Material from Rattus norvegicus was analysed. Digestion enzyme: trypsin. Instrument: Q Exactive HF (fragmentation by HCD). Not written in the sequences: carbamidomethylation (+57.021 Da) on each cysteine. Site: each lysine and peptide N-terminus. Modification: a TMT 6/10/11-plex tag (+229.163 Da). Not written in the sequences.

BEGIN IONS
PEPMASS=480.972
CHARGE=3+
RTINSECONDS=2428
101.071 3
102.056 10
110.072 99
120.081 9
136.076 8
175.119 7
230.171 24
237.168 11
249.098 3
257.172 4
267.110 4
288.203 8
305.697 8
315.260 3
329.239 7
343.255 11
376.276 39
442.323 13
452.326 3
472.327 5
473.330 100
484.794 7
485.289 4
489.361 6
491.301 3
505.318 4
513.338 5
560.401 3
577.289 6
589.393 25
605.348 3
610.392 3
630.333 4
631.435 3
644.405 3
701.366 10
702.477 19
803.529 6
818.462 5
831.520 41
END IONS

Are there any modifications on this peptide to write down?
No, none.

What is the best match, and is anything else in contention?
VLFLEHPK
Chance of being right: 0.99
Competing matches: none close

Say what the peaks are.
473.330 = y2 | 110.072 = Imm-H | 831.520 = b5 | 376.276 = y1 | 589.393 = b3 | 230.171 = whole tag | 702.477 = b4 | 442.323 = b2 | 237.168 = y2²⁺ | 102.056 = Imm-E | 120.081 = Imm-F | 305.697 = y3²⁺ | 484.794 = b6²⁺ | 329.239 = b1 | 803.529 = a5 | 267.110 = internal-EH | 610.392 = y3 | 249.098 = internal-EH-H2O